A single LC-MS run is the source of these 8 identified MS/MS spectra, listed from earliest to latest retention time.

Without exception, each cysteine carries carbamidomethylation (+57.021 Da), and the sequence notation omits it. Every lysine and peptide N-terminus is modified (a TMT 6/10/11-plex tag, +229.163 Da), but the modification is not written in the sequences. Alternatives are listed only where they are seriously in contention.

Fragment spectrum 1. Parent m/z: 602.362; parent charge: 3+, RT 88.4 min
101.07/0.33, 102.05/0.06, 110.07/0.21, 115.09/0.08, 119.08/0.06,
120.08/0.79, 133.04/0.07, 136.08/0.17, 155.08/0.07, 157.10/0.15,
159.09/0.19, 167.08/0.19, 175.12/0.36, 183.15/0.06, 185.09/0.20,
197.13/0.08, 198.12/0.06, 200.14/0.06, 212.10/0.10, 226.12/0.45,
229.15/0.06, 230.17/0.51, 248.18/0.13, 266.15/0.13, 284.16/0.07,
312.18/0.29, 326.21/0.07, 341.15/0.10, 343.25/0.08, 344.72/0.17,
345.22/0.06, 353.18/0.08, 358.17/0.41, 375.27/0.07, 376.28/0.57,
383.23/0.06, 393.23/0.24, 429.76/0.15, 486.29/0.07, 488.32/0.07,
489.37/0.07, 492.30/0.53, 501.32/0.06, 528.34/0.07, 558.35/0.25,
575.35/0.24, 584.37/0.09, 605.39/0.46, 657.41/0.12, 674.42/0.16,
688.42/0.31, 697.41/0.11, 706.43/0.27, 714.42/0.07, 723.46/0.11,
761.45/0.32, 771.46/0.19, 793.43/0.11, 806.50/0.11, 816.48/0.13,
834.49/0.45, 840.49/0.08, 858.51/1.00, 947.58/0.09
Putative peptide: YVLTQLPSVSVTLR
Assignment confidence: almost certain
Modified residues: only the fixed ones; Explained intensity: 54%; Peptide ends: one end was not made by the enzyme
Ions assigned: 175.12 = y1, 488.32 = y4, 575.35 = y5, 674.42 = y6, 761.45 = y7, 858.51 = y8, 429.76 = y8++, 393.23 = b1, 492.30 = b2, 605.39 = b3, 706.43 = b4, 834.49 = b5, 947.58 = b6, 840.49 = y8-H2O, 688.42 = b4-H2O, 816.48 = b5-H2O, 806.50 = a5, 157.10 = int(PS-CO), 167.08 = int(PS-H2O), 185.09 = int(PS), 266.15 = int(PSV-H2O), 284.16 = int(PSV), 101.07 = Q immonium, 136.08 = Y immonium, 230.17 = tag ion

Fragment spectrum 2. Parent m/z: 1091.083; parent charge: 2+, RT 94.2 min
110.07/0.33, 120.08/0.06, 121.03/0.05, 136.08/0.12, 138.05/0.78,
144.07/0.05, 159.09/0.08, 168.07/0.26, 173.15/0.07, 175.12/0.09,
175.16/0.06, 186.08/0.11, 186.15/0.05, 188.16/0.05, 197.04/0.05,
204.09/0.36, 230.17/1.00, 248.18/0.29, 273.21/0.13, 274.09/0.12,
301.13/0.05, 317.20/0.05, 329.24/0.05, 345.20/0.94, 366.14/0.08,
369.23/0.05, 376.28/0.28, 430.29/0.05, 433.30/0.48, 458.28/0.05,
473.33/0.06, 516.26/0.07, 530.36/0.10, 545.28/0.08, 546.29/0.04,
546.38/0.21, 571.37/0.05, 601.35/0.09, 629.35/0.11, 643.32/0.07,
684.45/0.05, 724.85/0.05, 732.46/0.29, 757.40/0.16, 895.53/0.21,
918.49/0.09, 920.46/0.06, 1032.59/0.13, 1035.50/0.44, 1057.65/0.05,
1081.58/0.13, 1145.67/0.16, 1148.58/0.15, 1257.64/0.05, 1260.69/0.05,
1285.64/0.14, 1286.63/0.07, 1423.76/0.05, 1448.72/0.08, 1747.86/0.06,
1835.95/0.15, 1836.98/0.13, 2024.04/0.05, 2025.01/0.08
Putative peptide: N(+0.98)GNLQYDLHYWLGK with an M+1 precursor
Assignment confidence: highly likely
Modified residues: deamidation on N1; Explained intensity: 63%; From protein: Gelsolin (GSN, A0A8I3P0N3); Organism: Canis lupus
Ions assigned: 376.28 = y1, 433.30 = y2, 546.38 = y3, 732.46 = y4, 895.53 = y5, 1032.59 = y6, 1145.67 = y7, 1260.69 = y8, 1423.76 = y9, 1835.95 = y13, 918.49 = y13++, 345.20 = b1, 516.26 = b3, 629.35 = b4, 757.40 = b5, 920.46 = b6, 1035.50 = b7, 1148.58 = b8, 1285.64 = b9, 643.32 = b9++, 724.85 = b10++, 1747.86 = b12, 317.20 = a1, 601.35 = a4, 1257.64 = a9, 1081.58 = p-H2O++, 301.13 = int(HY), 110.07 = H immonium, 136.08 = Y immonium, 159.09 = W immonium, 230.17 = tag ion

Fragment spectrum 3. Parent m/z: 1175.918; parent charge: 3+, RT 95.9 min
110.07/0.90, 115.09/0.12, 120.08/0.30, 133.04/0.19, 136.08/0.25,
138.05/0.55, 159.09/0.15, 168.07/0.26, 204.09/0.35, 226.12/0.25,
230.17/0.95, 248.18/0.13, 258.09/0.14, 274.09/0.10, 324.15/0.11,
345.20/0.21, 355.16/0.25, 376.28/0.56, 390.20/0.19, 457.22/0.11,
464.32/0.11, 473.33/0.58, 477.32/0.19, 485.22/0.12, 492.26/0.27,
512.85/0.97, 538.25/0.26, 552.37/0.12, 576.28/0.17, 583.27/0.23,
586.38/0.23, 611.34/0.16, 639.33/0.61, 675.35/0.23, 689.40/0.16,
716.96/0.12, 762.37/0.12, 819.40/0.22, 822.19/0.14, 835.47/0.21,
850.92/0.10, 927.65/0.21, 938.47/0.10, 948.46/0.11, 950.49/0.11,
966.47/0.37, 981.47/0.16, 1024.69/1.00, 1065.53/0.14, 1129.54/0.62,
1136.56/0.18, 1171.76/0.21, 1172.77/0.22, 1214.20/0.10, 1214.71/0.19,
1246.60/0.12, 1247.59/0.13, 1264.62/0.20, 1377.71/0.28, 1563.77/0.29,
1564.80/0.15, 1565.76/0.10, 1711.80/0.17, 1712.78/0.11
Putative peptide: CWVSGFYPQEIDLHWIQADDTQETK with an M+1 precursor
Assignment confidence: almost certain
Modified residues: only the fixed ones; Explained intensity: 49%; From protein: Alpha-2-glycoprotein 1, zinc-binding (AZGP1, A0A8C0Z0R3); Organism: Canis lupus
Ions assigned: 376.28 = y1, 477.32 = y2, 835.47 = y5, 950.49 = y6, 1065.53 = y7, 1136.56 = y8, 1264.62 = y9, 1377.71 = y10, 1563.77 = y11, 850.92 = y12++, 390.20 = b1, 576.28 = b2, 675.35 = b3, 762.37 = b4, 819.40 = b5, 966.47 = b6, 1129.54 = b7, 1711.80 = b12, 981.47 = b14++, 1246.60 = y9-H2O, 1247.59 = y9-NH3, 948.46 = b6-H2O, 938.47 = a6, 355.16 = int(PQE), 583.27 = int(PQEID), 110.07 = H immonium, 120.08 = F immonium, 133.04 = C(cam) immonium, 136.08 = Y immonium, 159.09 = W immonium, 230.17 = tag ion

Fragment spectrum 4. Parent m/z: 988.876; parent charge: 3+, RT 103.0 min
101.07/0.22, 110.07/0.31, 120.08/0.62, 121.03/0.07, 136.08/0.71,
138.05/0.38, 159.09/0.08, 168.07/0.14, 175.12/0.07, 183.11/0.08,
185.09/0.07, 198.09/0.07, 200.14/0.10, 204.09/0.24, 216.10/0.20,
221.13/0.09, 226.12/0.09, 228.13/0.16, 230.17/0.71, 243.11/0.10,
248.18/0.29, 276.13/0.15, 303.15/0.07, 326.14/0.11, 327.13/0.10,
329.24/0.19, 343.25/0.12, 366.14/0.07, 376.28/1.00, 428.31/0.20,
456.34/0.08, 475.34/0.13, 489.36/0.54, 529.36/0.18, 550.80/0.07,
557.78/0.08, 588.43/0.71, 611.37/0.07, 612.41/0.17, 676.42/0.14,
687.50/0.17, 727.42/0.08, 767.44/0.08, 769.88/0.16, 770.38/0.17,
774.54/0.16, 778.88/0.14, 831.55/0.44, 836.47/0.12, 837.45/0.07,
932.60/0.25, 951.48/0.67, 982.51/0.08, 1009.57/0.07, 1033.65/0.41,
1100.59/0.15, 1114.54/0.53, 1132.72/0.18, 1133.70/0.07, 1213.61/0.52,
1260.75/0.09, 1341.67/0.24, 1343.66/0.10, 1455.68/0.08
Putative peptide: VVTFCDYVQNTFQVTTGSVVLK with an M+1 precursor
Assignment confidence: almost certain
Modified residues: only the fixed ones; Explained intensity: 68%
Ions assigned: 376.28 = y1, 489.36 = y2, 588.43 = y3, 687.50 = y4, 774.54 = y5, 831.55 = y6, 932.60 = y7, 1033.65 = y8, 1132.72 = y9, 329.24 = b1, 428.31 = b2, 529.36 = b3, 676.42 = b4, 951.48 = b6, 1114.54 = b7, 1213.61 = b8, 1341.67 = b9, 198.09 = int(NT-H2O), 200.14 = int(VQ-CO), 216.10 = int(NT), 228.13 = int(VQ), 243.11 = int(QN), 276.13 = int(FQ), 101.07 = Q immonium, 120.08 = F immonium, 136.08 = Y immonium, 230.17 = tag ion

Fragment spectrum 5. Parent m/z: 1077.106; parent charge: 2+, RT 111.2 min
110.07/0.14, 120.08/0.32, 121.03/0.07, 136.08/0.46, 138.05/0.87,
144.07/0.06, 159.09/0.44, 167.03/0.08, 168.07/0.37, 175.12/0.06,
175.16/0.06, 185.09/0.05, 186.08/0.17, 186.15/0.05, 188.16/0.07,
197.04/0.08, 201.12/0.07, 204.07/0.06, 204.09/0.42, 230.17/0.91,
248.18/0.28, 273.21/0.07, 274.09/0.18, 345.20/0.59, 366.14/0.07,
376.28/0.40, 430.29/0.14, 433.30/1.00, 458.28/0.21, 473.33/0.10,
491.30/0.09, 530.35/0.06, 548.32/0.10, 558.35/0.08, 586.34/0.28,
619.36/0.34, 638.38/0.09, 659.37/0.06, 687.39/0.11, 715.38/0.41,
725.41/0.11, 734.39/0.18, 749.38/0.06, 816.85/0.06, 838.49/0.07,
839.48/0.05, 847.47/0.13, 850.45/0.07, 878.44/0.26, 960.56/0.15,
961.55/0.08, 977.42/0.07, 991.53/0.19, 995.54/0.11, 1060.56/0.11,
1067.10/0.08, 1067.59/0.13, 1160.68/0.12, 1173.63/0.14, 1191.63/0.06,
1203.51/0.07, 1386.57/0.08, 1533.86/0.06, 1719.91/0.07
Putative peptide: DIQEYLSILIDADGK with an M+2 precursor
Assignment confidence: almost certain
Modified residues: only the fixed ones; Explained intensity: 56%; From protein: Apolipoprotein B (APOB, A0A8I3S4D1); Organism: Canis lupus
Ions assigned: 376.28 = y1, 433.30 = y2, 548.32 = y3, 619.36 = y4, 734.39 = y5, 847.47 = y6, 960.56 = y7, 1160.68 = y9, 345.20 = b1, 458.28 = b2, 586.34 = b3, 715.38 = b4, 878.44 = b5, 991.53 = b6, 1191.63 = b8, 1060.56 = b7-H2O, 1173.63 = b8-H2O, 430.29 = a2, 558.35 = a3, 687.39 = a4, 850.45 = a5, 1067.10 = p-H2O++, 1067.59 = p-NH3++, 201.12 = int(LS), 136.08 = Y immonium, 230.17 = tag ion

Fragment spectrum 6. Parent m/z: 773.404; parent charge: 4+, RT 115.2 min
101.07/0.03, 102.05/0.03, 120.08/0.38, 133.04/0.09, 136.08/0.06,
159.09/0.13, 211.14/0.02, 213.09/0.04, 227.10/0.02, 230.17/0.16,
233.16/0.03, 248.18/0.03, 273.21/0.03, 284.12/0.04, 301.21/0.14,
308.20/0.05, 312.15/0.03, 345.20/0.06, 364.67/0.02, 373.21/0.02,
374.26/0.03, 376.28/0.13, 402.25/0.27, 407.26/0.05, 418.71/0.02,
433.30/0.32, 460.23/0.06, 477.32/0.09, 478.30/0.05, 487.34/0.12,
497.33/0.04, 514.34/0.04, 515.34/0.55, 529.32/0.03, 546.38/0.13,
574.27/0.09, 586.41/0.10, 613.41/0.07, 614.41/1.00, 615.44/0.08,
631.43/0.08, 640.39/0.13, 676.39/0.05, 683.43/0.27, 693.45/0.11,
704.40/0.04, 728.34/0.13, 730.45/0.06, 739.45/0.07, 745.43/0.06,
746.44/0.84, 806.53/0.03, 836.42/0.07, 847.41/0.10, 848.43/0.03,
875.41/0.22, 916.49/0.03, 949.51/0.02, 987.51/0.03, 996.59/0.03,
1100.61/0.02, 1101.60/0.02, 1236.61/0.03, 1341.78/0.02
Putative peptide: N(+0.98)ALFCLESAWGSISEAQGSLVYTK
Assignment confidence: highly likely
Modified residues: deamidation on N1; Explained intensity: 22%
Ions assigned: 376.28 = y1, 477.32 = y2, 640.39 = y3, 739.45 = y4, 996.59 = y7, 345.20 = b1, 529.32 = b3, 676.39 = b4, 836.42 = b5, 1236.61 = b9, 101.07 = Q immonium, 102.05 = E immonium, 120.08 = F immonium, 133.04 = C(cam) immonium, 136.08 = Y immonium, 159.09 = W immonium, 230.17 = tag ion

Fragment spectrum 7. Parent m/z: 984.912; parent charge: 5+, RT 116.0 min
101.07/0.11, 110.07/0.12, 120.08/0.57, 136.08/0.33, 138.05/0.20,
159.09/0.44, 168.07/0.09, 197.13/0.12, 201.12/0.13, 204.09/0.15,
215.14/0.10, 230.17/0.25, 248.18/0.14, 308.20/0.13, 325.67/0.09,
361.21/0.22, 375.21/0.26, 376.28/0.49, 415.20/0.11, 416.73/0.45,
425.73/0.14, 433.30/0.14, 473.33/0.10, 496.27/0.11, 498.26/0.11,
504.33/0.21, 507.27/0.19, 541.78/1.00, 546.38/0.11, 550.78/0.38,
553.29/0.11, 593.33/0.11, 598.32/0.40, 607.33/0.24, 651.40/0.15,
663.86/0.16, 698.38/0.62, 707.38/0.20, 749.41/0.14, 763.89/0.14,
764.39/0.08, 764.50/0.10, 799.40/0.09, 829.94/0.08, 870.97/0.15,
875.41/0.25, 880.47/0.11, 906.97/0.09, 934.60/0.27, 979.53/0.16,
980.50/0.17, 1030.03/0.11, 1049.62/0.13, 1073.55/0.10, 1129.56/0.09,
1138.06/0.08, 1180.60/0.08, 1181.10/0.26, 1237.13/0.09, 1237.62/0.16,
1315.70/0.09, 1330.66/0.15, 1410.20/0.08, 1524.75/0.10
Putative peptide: EHGPVTYSILSMLTITESAWLSQSVFTCHVEHN(+0.98)GIIFQK with an M+1 precursor
Assignment confidence: highly likely
Modified residues: deamidation on N33; Explained intensity: 78%
Ions assigned: 376.28 = y1, 504.33 = y2, 651.40 = y3, 764.50 = y4, 934.60 = y6, 1049.62 = y7, 1315.70 = y9, 906.97 = y13++, 980.50 = y14++, 1030.03 = y15++, 1073.55 = y16++, 1181.10 = y18++, 1237.62 = y19++, 1330.66 = y20++, 1524.75 = y24++, 496.27 = b2, 553.29 = b3, 325.67 = b4++, 749.41 = b5, 375.21 = b5++, 425.73 = b6++, 507.27 = b7++, 550.78 = b8++, 607.33 = b9++, 663.86 = b10++, 707.38 = b11++, 416.73 = b6-H2O++, 498.26 = b7-H2O++, 541.78 = b8-H2O++, 598.32 = b9-H2O++, 698.38 = b11-H2O++, 763.89 = b12-H2O++, 870.97 = b14-H2O++, 197.13 = int(PV), 201.12 = int(VT), 215.14 = int(LT), 101.07 = Q immonium, 110.07 = H immonium, 120.08 = F immonium, 136.08 = Y immonium, 159.09 = W immonium, 230.17 = tag ion

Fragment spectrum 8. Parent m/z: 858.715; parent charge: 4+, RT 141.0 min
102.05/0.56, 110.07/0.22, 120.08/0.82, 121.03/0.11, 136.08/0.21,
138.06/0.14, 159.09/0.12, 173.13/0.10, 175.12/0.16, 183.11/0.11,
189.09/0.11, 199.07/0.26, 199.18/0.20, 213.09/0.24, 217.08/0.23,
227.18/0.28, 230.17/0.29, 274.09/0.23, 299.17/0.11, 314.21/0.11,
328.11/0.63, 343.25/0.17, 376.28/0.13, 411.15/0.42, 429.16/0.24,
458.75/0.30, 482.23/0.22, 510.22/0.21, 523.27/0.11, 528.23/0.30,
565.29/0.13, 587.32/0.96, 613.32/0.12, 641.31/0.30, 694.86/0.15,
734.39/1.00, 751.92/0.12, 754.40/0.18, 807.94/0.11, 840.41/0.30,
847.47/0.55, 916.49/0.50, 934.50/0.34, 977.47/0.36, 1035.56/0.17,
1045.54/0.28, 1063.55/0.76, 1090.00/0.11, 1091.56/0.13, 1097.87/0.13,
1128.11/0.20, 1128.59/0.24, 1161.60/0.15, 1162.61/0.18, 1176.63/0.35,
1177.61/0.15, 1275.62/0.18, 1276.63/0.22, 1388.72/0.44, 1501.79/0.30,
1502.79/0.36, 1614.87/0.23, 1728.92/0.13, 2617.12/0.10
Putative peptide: IEDFLSELPDDTVLLLLNAIHFQGFWR with an M+1 precursor
Assignment confidence: almost certain
Modified residues: only the fixed ones; Explained intensity: 78%
Ions assigned: 175.12 = y1, 565.29 = y4, 840.41 = y6, 977.47 = y7, 1161.60 = y9, 1275.62 = y10, 694.86 = y11++, 1501.79 = y12, 1614.87 = y13, 807.94 = y13++, 1128.11 = y19++, 343.25 = b1, 587.32 = b3, 734.39 = b4, 847.47 = b5, 934.50 = b6, 1063.55 = b7, 1176.63 = b8, 1388.72 = b10, 916.49 = b6-H2O, 1045.54 = b7-H2O, 189.09 = int(SE-CO), 199.07 = int(SE-H2O), 199.18 = int(LL-CO), 213.09 = int(PD), 217.08 = int(SE), 227.18 = int(LL), 299.17 = int(LNA), 314.21 = int(TVL), 328.11 = int(PDD), 429.16 = int(PDDT), 528.23 = int(PDDTV), 641.31 = int(PDDTVL), 102.05 = E immonium, 110.07 = H immonium, 120.08 = F immonium, 159.09 = W immonium, 230.17 = tag ion, 1162.61 = y9 13C, 1276.63 = y10 13C, 1502.79 = y12 13C

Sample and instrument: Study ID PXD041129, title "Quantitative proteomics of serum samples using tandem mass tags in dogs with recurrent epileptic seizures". The sample originates from Canis lupus. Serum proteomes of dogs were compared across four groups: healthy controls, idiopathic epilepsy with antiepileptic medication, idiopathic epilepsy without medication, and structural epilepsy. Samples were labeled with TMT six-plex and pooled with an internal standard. Sample details: material: serum. The protein sample was treated with trypsin for digestion. The measurements were made on Q Exactive.